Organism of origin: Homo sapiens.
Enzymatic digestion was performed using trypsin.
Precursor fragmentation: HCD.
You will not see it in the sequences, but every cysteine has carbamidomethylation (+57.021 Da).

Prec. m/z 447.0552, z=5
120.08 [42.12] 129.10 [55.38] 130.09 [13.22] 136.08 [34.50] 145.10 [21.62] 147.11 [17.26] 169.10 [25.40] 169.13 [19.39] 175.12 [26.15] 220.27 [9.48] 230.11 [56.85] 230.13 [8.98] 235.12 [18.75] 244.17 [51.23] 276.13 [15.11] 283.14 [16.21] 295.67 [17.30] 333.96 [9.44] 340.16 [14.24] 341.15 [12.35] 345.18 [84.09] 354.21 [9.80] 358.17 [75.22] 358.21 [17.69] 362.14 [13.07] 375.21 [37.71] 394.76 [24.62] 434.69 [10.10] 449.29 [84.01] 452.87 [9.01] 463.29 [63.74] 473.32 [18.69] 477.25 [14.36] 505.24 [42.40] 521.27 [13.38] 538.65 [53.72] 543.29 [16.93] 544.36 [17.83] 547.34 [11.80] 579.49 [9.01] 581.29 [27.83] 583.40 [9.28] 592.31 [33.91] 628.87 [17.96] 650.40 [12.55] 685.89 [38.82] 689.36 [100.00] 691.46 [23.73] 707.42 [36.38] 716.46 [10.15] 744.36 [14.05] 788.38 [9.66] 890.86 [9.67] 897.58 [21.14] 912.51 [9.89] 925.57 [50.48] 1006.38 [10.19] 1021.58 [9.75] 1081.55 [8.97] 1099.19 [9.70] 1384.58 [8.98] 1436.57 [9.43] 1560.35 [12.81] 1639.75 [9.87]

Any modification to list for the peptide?
No reportable modification.

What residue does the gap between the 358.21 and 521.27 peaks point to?
gap=163.06; residue=tyrosine (Y); residue mass=163.06

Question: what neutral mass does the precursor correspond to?
M = (m/z − 1.00728) × 5 = 2230.240 Da.

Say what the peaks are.
y1 +K	147.11
y2 +P	244.17
y3 +N	358.21
y4 +Y	521.27
y5 +A	592.31
y6 +P	689.36
y6(2+)	345.18
y14(3+)	538.65
b2 +TQ	230.11
b3 +Q	358.17
b4 +F	505.24
y1-H2O	129.10
y1-NH3	130.09
b3-H2O	340.16
b3-NH3	341.15
a4	477.25
int PA	169.10
int PH	235.12
int QF	276.13
int PVKRPI	691.46
imm(F)	120.08
imm(Y)	136.08

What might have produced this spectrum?
TQQFIPVKRPIPHPAYNPK [almost certain, 99%]

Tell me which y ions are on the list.
y1, y2, y3, y4, y5, y6 and y14.

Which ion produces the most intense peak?
Identity of m/z 689.36: y6 - the last 6 residues (PAYNPK), charge 1+.

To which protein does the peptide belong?
Granzyme H (GZMH, P20718), residues 85 to 103; it is shared, with other genes numbering 1.

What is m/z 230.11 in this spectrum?
Ion: b2. m/z: 230.11. Corresponds to the first 2 residues (TQ), charge 1+.